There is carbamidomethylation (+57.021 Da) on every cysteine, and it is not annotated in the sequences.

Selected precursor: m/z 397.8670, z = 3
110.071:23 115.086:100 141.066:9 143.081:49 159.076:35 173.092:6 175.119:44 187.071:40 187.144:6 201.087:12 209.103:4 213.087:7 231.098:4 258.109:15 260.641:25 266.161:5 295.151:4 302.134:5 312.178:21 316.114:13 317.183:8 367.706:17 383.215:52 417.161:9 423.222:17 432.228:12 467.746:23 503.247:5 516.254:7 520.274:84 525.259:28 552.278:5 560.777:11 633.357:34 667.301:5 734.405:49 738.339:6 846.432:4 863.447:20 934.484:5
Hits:
- AADAETLHAHR [near certain, 99%]
Error: -0.1 ppm
Intensity explained: 95%
Observed mass: 1190.579 Da
Fragment matches: 110.071 is immonium H, 115.086 is a2, 143.081 is b2, 159.076 is AD-CO internal, 173.092 is AE-CO internal, 175.119 is y1, 187.071 is AD internal, 201.087 is AE internal, 209.103 is HA internal, 213.087 is ET-H2O internal, 231.098 is ET internal, 258.109 is b3, 260.641 is y4(2+), 295.151 is y2-NH3, 302.134 is AET internal, 312.178 is y2, 316.114 is DAE internal, 317.183 is y5(2+), 367.706 is y6(2+), 383.215 is y3, 417.161 is DAET internal, 423.222 is y7-H2O(2+), 432.228 is y7(2+), 467.746 is y8(2+), 503.247 is y4-NH3, 516.254 is y9-H2O(2+), 520.274 is y4, 525.259 is y9(2+), 560.777 is y10(2+), 633.357 is y5, 734.405 is y6, 863.447 is y7, 934.484 is y8

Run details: The proteins underwent trypsin digestion. The spectra come from Orbitrap Exploris 480, and fragmentation was by HCD.